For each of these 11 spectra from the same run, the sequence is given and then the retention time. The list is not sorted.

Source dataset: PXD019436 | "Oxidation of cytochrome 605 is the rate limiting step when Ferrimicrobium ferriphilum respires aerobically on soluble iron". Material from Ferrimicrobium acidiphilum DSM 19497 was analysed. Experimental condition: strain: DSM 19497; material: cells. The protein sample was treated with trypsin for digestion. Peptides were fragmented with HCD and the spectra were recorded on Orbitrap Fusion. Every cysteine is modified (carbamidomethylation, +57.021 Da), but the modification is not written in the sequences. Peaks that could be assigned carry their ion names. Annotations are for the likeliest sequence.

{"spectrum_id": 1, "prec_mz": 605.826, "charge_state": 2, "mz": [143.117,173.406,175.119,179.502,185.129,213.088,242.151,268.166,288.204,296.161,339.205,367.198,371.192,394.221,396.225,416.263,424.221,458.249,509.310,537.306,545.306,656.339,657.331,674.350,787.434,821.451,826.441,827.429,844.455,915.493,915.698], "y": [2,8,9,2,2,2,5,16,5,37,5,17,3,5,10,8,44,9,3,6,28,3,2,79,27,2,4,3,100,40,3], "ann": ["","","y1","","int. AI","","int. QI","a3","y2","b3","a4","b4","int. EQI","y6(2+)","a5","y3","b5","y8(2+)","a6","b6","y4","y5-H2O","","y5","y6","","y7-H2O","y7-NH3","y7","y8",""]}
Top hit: [Gln->pyro-Glu]-QAIAGLEEQIR
ID confidence: confident, 99%
Retention time: 36.7 min

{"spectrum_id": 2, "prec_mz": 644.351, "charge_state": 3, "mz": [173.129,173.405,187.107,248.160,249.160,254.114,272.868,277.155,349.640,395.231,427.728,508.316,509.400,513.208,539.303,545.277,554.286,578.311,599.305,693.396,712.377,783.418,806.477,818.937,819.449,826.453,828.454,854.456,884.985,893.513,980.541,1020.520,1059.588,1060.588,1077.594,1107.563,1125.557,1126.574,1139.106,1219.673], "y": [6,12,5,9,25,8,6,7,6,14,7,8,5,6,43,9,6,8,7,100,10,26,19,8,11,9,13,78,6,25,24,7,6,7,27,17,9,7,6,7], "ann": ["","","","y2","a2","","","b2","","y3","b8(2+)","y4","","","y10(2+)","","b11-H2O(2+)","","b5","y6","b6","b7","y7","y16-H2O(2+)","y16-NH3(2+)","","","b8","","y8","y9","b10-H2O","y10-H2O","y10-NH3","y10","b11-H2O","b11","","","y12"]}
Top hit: YLQGHIAAPSSLGQLFTK
ID confidence: confident, 99%
Retention time: 36.0 min

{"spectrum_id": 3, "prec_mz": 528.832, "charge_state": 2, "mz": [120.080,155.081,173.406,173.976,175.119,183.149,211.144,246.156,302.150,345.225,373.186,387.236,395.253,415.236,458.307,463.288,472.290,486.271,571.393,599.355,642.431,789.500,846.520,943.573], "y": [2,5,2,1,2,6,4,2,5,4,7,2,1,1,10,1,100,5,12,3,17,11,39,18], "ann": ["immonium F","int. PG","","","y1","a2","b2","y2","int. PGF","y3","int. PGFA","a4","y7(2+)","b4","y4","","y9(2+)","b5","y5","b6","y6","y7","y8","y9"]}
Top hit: IPGFAILVAR
ID confidence: confident, 99%
Retention time: 39.2 min

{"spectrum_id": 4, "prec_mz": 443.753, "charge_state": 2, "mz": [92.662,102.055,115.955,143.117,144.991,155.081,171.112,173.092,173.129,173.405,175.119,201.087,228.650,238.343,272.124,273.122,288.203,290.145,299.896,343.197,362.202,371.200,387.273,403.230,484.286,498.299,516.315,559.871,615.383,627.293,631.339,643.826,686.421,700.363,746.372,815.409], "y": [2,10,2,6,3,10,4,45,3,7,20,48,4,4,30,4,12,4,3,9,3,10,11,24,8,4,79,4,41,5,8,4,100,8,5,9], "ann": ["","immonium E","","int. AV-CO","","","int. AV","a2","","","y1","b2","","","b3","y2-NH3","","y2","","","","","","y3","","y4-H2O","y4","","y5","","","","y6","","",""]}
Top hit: AEAVLLDR
ID confidence: confident, 99%
Retention time: 27.2 min

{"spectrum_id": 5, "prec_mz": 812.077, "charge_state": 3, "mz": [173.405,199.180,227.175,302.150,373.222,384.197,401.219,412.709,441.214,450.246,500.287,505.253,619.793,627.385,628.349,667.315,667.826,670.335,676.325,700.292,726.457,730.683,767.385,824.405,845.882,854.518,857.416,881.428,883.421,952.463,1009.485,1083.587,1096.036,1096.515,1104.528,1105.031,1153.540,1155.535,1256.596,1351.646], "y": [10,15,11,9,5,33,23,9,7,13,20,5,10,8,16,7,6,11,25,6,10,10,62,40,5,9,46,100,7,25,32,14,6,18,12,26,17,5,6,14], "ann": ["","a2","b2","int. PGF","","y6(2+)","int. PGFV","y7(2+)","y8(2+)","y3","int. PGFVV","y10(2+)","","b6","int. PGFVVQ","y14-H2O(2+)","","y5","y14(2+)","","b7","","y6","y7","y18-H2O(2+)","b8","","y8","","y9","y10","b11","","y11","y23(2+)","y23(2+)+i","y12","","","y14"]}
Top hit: IIPGFVVQGGDPTGSGAGGPGYQFR
ID confidence: confident, 99%
Retention time: 38.7 min

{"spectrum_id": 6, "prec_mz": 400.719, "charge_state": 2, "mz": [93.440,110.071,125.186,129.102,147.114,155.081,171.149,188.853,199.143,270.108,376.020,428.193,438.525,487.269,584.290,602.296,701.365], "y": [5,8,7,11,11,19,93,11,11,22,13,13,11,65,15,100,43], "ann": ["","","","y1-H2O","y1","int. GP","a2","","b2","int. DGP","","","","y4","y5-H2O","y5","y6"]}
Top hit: VVDGPWK
ID confidence: confident, 99%
Retention time: 23.6 min

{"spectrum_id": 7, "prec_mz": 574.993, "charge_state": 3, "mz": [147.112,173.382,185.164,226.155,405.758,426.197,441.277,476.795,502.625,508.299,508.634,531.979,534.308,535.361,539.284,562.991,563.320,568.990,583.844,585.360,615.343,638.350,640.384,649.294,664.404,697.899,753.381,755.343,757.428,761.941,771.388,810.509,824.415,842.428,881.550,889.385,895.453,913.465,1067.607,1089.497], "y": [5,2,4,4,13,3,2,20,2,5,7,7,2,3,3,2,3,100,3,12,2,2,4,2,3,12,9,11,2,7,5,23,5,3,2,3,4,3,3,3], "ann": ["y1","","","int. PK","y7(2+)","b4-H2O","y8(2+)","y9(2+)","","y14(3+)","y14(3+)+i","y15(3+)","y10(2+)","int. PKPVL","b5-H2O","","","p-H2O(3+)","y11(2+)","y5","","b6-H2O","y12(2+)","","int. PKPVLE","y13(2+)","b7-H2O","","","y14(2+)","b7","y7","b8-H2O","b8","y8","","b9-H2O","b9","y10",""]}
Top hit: EAKDLVDAAPKPVLEK
ID confidence: confident, 99%
Retention time: 25.3 min

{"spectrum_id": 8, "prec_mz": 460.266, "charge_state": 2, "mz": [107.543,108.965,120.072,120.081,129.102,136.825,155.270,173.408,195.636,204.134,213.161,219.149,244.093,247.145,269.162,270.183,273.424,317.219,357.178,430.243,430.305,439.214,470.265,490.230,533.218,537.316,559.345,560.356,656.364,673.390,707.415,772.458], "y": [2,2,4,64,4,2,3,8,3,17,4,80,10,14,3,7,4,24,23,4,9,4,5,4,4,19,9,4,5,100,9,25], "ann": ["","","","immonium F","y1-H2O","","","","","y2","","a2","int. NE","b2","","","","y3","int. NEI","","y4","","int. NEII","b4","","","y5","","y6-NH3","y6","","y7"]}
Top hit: FVNEIIGK
ID confidence: confident, 99%
Retention time: 45.6 min

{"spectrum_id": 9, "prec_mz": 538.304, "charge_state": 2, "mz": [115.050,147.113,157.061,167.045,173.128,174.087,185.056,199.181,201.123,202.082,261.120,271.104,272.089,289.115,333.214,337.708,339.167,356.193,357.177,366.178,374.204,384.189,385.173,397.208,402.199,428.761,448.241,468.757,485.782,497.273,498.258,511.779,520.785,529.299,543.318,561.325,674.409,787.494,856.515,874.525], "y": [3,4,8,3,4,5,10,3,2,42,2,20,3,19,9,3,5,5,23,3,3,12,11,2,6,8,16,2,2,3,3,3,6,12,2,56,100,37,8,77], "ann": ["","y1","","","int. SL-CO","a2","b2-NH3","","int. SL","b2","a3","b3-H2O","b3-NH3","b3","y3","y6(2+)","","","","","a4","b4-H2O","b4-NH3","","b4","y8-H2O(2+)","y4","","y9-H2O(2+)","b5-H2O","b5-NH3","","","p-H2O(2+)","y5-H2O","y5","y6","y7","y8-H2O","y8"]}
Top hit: SNSLIIDSVK
ID confidence: confident, 99%
Retention time: 27.9 min

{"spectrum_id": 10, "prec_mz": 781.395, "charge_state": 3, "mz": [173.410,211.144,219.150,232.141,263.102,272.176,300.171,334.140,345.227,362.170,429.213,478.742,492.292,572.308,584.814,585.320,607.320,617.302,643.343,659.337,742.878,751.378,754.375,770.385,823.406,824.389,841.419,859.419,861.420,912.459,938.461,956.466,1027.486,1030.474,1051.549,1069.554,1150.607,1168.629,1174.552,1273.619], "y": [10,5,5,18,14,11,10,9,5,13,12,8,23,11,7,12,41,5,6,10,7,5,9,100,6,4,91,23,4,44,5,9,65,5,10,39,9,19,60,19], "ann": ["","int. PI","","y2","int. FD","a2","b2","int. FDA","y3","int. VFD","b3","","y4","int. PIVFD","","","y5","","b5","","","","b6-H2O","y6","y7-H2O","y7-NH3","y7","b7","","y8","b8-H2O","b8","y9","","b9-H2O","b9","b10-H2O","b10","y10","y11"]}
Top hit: WLELTESPIVFDAAYDFLGR
ID confidence: confident, 99%
Retention time: 55.9 min

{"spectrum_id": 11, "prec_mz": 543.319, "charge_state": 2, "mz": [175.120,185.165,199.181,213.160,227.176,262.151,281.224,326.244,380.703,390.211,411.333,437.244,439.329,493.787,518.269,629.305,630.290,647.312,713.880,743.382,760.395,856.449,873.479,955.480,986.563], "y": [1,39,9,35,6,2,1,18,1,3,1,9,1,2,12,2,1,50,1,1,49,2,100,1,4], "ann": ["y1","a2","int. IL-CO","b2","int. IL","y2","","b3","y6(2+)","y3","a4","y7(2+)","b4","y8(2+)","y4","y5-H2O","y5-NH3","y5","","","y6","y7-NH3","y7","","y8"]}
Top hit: VILIEQQSR
ID confidence: confident, 99%
Retention time: 24.7 min